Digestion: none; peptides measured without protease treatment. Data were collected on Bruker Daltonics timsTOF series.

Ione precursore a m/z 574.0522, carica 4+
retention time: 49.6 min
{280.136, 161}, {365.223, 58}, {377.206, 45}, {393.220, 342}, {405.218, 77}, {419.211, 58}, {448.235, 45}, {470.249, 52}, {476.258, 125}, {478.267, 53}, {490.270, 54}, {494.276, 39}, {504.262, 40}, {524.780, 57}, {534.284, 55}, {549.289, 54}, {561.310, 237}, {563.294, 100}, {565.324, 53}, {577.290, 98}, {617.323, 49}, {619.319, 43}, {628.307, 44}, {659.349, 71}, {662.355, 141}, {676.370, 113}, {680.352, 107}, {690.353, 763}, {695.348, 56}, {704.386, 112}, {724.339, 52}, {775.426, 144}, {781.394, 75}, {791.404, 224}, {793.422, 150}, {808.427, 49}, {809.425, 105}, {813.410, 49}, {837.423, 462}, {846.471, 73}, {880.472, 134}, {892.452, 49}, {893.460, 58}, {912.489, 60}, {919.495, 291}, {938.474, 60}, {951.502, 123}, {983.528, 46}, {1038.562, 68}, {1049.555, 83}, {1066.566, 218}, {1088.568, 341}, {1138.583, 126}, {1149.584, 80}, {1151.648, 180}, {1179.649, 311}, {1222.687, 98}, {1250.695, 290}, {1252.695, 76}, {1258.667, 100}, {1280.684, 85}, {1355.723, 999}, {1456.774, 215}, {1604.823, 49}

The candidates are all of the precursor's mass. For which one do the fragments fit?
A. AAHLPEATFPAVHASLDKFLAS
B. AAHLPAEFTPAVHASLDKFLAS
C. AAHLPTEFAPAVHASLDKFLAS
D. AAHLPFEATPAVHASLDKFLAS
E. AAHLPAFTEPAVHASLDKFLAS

Selected: B, AAHLPAEFTPAVHASLDKFLAS.

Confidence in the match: 0.99
Fragment matches: 565.324 y5, 680.352 y6, 793.422 y7, 880.472 y8, 951.502 y9, 476.258 y9^2, 1088.568 y10, 1258.667 y12, 1355.723 y13, 1456.774 y14, 504.262 y19^4, 280.136 b3, 393.220 b4, 490.270 b5, 561.310 b6, 690.353 b7, 837.423 b8, 419.211 b8^2, 938.474 b9, 448.235 b13^3, 662.355 y6-H2O, 775.426 y7-H2O, 893.460 y17-H2O^2, 365.223 a4, 809.425 a8, 405.218 int. PAVH, 563.294 int. PAVHAS